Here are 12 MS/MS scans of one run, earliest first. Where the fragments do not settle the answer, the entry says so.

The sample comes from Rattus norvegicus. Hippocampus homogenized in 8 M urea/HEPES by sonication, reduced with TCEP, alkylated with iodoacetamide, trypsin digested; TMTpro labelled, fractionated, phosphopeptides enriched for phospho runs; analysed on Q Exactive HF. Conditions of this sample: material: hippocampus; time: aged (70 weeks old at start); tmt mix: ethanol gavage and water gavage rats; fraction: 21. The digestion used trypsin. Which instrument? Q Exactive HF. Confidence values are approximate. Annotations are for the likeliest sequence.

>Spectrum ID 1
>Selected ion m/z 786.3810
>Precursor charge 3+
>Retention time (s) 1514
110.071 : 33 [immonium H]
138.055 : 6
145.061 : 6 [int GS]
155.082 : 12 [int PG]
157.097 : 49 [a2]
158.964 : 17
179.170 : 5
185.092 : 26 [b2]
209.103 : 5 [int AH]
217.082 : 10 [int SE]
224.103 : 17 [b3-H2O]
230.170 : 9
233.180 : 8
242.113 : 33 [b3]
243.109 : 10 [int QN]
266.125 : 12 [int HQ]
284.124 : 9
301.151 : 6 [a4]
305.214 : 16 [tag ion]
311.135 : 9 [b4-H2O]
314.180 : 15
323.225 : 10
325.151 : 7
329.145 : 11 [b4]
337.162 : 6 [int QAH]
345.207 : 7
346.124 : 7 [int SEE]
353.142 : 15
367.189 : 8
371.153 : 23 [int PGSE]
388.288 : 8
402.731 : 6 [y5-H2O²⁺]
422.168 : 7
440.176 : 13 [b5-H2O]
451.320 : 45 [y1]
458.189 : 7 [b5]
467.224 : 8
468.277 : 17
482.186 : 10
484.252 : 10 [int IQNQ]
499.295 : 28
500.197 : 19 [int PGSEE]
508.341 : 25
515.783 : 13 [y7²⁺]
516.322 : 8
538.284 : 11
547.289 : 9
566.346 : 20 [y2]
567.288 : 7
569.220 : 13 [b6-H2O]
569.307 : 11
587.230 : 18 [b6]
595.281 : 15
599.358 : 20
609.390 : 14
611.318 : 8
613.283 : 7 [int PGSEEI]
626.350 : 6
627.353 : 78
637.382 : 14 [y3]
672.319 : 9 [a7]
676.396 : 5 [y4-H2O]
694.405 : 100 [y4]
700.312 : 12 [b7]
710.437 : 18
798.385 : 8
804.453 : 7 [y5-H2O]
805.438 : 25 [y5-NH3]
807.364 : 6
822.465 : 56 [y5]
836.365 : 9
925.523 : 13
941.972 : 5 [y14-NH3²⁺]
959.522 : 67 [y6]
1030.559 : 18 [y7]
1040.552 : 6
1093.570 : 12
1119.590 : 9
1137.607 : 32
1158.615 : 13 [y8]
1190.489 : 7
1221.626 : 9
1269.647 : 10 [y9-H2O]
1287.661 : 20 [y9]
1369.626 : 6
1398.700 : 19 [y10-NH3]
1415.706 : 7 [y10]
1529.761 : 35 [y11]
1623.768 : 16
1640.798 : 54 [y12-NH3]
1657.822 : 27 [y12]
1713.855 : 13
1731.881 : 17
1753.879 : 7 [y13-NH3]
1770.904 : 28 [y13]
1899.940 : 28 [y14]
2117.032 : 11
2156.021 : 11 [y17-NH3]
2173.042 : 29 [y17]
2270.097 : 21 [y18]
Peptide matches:
  SPGSEEIQNQEQAHQGADK(tmtpro) 99%

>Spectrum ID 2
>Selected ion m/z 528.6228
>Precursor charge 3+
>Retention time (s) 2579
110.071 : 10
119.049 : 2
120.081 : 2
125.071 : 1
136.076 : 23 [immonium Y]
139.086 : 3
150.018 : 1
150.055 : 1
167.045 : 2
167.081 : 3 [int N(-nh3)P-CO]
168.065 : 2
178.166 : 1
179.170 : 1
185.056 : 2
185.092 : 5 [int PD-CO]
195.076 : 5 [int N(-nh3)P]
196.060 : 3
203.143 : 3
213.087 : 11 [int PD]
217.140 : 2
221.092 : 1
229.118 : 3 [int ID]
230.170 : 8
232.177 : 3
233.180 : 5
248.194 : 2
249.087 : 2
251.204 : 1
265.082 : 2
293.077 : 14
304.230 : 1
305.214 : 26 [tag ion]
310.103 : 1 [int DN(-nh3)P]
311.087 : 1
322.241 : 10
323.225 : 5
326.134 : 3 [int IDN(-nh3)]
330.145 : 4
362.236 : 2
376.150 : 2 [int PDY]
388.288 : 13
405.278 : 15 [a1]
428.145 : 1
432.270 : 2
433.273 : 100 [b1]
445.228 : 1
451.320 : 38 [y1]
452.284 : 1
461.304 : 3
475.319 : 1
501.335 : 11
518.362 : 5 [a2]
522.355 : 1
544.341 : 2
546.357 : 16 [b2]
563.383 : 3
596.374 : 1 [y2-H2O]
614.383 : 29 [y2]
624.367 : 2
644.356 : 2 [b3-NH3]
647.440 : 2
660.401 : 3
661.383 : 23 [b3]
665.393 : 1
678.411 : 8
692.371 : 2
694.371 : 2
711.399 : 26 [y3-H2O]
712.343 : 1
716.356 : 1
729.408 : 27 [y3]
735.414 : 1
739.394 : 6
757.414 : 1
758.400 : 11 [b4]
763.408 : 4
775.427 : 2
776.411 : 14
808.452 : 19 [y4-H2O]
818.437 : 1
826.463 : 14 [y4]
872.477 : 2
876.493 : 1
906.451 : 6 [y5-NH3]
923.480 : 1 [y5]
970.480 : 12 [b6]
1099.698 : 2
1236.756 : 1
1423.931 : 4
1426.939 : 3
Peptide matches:
  (tmtpro)-QIDN(-nh3)PDYK(tmtpro) 75%

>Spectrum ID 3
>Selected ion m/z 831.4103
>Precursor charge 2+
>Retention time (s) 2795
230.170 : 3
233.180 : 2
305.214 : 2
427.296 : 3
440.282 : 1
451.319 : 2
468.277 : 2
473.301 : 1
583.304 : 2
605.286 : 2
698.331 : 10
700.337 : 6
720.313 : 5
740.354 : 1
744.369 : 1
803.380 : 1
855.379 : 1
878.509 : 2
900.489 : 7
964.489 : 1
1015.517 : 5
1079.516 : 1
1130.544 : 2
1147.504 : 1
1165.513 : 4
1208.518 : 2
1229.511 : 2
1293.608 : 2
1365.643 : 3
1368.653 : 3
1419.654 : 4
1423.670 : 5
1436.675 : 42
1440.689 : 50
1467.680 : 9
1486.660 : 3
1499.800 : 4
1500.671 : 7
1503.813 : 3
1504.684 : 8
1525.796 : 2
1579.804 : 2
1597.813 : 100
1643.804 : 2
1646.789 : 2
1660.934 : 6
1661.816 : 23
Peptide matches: no confident match

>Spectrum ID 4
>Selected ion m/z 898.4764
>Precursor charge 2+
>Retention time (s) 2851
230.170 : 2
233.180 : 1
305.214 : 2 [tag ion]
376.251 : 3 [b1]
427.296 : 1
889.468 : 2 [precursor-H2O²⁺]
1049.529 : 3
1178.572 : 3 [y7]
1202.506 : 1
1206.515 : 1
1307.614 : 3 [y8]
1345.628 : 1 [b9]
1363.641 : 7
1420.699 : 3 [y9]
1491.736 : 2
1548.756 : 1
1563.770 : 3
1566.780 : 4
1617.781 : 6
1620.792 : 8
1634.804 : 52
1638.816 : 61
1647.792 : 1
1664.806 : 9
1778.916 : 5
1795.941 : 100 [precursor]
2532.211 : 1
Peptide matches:
  (tmtpro)-AIEENNNFSK(tmtpro) with a sodium ion in place of a proton (+21.982 Da); the site is not settled 25%
  (tmtpro)-ALEENNNFSK(tmtpro) plus a sodium ion in place of a proton (+21.982 Da), site not determined 10%

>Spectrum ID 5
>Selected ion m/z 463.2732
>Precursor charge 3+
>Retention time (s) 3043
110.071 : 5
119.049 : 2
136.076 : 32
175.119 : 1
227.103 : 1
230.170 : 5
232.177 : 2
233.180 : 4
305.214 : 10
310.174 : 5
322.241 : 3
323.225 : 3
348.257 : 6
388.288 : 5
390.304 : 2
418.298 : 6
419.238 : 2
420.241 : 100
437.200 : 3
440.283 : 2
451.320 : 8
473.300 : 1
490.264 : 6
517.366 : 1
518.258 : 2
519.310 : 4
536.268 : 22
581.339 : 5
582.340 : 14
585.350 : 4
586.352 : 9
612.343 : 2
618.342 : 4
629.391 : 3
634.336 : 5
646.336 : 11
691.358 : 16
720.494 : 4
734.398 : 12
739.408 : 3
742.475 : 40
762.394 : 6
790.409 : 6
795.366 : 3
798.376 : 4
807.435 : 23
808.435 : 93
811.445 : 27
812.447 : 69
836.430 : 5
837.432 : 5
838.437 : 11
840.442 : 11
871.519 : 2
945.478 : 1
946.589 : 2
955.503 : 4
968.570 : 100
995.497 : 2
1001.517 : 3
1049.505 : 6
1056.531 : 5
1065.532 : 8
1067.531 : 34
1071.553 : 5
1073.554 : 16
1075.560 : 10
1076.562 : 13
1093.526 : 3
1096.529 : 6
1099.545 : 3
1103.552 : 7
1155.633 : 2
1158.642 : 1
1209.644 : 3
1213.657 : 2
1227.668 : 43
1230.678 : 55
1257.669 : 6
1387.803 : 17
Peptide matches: unassigned

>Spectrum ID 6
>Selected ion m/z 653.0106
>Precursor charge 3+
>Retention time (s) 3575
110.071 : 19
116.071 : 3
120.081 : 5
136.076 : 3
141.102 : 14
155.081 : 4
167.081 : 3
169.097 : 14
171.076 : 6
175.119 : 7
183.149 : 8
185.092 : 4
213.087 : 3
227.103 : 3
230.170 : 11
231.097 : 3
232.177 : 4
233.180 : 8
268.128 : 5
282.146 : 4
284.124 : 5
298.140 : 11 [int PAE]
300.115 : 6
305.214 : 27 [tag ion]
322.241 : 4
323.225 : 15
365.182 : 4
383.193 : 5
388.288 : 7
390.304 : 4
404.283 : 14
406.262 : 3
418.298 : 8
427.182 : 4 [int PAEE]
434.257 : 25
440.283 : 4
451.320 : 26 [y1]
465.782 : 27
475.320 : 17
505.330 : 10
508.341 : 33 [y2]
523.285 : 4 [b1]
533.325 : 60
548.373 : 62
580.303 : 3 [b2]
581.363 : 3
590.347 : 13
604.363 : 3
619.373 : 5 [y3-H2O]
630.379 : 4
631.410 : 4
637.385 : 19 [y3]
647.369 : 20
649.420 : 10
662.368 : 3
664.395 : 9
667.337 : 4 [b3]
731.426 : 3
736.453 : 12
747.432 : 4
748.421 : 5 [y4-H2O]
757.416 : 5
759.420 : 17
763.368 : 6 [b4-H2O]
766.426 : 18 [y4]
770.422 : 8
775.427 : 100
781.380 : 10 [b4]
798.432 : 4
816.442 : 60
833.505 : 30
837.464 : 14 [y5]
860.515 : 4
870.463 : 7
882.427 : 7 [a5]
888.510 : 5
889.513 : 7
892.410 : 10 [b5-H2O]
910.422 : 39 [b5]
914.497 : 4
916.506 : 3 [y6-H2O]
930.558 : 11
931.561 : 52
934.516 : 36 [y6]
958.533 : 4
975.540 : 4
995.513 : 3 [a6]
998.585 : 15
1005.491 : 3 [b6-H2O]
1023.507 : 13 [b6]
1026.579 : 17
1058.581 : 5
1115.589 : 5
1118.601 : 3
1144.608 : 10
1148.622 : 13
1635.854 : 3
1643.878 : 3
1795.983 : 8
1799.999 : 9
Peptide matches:
  (tmtpro)-W(diox)GSNELPAEEGK(tmtpro) 90%

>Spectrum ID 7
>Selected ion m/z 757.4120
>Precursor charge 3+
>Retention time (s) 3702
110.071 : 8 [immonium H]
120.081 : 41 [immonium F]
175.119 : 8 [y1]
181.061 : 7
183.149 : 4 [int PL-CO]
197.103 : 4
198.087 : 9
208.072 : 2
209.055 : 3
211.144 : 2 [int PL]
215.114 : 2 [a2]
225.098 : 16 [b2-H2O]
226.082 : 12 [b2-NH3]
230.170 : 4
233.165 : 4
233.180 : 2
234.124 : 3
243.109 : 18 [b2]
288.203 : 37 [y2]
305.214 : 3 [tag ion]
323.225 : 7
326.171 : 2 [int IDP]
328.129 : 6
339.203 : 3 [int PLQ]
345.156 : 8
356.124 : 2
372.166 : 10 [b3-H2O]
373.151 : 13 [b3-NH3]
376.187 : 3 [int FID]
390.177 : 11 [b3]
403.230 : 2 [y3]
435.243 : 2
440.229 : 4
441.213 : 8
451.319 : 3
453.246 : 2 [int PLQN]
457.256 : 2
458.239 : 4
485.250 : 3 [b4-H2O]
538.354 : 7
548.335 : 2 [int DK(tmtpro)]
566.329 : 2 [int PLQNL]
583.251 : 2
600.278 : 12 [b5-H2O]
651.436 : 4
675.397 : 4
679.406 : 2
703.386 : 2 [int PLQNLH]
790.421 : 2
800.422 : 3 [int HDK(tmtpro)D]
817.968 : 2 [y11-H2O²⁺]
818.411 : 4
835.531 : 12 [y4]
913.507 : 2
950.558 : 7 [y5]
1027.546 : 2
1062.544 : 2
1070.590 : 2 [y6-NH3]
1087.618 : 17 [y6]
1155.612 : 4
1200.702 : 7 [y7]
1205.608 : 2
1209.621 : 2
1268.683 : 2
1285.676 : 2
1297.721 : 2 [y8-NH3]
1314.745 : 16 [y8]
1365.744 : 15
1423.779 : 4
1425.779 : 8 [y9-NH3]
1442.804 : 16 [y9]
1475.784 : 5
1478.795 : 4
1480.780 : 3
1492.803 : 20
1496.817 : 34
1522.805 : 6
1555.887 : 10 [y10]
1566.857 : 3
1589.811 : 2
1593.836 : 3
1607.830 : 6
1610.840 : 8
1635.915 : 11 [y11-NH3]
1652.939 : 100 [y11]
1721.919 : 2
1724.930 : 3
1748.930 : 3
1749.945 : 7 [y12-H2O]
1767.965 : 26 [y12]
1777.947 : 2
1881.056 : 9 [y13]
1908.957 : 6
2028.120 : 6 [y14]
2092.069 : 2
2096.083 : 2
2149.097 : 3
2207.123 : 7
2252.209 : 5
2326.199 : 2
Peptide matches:
  QNFIDPLQNLHDK(tmtpro)DLR 99%

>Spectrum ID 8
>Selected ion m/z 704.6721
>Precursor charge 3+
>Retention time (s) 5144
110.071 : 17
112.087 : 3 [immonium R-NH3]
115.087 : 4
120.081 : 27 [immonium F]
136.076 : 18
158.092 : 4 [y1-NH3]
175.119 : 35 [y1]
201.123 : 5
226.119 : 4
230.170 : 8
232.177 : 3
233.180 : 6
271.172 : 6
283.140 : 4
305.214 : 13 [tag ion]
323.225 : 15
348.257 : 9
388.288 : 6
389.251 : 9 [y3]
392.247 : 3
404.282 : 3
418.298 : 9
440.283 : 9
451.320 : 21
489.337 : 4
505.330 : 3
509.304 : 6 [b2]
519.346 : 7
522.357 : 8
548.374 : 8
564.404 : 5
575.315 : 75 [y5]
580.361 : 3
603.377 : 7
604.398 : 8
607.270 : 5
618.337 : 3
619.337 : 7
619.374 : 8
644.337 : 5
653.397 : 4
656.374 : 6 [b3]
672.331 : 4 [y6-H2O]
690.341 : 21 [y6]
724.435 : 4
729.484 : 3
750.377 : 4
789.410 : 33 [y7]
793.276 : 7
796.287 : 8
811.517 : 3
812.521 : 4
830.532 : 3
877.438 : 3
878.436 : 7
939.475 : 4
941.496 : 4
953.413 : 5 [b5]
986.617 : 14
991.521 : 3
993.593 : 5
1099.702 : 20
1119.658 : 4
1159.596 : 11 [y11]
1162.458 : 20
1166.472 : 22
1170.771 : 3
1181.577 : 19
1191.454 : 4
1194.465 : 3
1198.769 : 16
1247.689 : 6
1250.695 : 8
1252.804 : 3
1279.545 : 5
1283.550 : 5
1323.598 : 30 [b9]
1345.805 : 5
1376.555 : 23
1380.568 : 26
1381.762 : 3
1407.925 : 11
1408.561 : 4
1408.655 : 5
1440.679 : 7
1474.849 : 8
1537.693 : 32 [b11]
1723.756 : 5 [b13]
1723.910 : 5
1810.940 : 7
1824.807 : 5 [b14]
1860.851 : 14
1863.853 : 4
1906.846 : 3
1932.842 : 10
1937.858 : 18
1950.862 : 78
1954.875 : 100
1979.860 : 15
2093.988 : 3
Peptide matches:
  (tmtpro)-GFFC(cam)DAALDVDGETLR plus a sodium ion in place of a proton (+21.982 Da), site not determined 90%

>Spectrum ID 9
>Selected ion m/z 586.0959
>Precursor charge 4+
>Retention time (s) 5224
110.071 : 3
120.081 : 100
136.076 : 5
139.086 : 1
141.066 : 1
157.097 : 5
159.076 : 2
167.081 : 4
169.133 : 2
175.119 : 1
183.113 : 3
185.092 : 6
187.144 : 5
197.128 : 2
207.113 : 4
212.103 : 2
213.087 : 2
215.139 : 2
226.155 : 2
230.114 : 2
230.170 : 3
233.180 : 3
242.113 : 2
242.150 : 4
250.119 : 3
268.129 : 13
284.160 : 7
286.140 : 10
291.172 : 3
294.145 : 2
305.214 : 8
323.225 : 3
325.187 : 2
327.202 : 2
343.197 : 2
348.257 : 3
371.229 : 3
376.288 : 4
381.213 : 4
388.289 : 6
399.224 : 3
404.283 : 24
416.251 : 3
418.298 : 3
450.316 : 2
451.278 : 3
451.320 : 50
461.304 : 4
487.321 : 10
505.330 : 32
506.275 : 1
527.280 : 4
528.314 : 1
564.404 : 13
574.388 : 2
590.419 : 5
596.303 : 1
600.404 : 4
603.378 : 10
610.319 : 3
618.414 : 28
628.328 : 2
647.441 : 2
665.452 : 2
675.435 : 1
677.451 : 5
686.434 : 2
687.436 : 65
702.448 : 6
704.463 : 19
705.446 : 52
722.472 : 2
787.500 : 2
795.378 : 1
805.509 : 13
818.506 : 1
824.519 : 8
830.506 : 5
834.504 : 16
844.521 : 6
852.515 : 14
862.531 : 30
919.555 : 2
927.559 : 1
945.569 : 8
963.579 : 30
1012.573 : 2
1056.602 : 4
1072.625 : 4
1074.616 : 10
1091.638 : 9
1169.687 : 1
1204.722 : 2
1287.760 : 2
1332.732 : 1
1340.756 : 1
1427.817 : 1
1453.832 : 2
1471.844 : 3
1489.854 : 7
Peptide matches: not identified

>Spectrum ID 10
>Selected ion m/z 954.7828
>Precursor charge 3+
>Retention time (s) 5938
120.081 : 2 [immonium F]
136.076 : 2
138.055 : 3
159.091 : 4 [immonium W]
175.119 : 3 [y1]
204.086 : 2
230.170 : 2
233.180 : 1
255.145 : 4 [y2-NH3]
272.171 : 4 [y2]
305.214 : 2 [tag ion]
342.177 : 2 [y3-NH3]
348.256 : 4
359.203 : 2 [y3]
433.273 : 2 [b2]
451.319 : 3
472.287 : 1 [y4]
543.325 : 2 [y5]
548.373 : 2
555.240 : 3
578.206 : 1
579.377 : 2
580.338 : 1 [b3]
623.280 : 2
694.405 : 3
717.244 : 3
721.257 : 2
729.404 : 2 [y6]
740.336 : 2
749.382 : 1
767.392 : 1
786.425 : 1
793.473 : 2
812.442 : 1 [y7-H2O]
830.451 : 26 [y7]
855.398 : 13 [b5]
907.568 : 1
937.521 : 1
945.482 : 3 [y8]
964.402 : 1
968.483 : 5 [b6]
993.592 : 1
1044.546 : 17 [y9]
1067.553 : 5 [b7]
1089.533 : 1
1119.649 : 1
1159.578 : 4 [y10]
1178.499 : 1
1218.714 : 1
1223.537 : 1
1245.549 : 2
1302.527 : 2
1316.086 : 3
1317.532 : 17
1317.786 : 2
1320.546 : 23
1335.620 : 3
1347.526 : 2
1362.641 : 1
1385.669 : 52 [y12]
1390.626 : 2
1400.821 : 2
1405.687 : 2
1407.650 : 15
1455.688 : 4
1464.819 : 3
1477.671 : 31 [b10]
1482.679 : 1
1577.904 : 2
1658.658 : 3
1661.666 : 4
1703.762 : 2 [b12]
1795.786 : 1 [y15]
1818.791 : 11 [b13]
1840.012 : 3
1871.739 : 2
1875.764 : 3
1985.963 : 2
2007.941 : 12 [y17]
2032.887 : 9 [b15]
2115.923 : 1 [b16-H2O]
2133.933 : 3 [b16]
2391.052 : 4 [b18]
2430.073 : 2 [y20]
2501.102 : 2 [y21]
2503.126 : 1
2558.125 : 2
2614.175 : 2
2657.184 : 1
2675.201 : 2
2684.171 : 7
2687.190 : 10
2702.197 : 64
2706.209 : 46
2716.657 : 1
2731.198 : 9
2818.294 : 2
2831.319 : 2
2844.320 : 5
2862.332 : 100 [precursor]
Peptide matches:
  (tmtpro)-GAFC(cam)DLVWSDPEDVDTWAISPR, carrying a sodium ion in place of a proton (+21.982 Da) at an undetermined site 90%

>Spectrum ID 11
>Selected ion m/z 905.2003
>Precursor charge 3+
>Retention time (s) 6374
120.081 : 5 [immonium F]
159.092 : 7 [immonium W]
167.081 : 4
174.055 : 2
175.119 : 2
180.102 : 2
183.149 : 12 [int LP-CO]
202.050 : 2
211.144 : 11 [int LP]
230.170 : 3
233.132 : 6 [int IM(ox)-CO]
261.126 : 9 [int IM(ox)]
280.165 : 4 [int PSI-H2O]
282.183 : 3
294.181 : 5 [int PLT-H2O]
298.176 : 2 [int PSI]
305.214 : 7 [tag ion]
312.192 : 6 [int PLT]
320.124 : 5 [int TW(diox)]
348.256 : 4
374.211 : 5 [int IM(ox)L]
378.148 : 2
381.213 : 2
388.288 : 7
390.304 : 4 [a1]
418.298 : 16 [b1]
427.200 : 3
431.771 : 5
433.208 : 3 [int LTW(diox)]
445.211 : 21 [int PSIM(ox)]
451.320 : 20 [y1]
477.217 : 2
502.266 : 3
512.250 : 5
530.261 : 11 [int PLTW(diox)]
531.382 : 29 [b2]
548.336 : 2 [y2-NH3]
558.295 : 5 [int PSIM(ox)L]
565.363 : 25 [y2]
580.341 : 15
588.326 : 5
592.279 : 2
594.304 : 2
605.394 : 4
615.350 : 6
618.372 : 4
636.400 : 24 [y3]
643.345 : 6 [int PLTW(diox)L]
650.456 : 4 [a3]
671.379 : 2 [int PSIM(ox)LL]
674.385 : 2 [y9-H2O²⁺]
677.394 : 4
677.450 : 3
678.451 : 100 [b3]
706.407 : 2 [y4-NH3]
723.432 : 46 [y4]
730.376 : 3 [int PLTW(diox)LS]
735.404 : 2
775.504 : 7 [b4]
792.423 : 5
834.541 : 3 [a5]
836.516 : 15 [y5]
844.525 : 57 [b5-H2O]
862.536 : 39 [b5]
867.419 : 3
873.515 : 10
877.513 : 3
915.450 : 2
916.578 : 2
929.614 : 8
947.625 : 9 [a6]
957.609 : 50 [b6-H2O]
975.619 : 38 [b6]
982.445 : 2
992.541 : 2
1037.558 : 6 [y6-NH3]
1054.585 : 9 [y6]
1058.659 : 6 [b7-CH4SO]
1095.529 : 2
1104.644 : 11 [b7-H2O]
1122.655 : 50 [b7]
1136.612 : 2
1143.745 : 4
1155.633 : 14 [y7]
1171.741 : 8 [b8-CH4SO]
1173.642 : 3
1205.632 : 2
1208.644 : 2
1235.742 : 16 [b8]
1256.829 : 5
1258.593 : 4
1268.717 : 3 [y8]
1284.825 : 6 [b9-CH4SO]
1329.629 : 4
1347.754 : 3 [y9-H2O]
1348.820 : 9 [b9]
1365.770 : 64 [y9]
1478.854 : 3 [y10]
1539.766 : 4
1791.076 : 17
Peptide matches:
  (tmtpro)-IIFPSIM(ox)LLPLTW(diox)LSANK(tmtpro) 90%

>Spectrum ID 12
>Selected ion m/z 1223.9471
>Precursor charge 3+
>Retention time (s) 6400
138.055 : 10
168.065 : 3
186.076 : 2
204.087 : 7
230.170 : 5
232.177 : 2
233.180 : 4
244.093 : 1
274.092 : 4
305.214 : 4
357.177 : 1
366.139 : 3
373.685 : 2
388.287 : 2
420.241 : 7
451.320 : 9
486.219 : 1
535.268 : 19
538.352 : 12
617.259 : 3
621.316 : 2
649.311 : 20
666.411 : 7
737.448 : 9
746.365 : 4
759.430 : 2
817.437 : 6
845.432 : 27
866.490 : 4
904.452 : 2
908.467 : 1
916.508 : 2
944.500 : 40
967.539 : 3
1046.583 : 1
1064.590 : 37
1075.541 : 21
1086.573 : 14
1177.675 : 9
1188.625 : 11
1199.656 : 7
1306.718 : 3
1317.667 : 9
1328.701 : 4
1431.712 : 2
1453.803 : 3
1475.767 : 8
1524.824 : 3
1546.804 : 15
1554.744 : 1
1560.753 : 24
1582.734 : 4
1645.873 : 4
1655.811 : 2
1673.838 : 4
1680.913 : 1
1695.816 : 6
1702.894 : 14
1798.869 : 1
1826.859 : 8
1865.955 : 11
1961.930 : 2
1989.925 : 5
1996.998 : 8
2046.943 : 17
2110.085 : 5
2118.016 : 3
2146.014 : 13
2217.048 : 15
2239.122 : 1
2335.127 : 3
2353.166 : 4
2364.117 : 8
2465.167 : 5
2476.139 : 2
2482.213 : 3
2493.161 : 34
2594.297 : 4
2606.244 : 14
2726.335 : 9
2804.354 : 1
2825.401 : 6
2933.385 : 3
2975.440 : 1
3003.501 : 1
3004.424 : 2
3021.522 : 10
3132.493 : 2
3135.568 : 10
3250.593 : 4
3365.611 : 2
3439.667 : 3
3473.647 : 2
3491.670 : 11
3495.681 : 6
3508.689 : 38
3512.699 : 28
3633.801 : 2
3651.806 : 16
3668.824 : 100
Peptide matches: not identified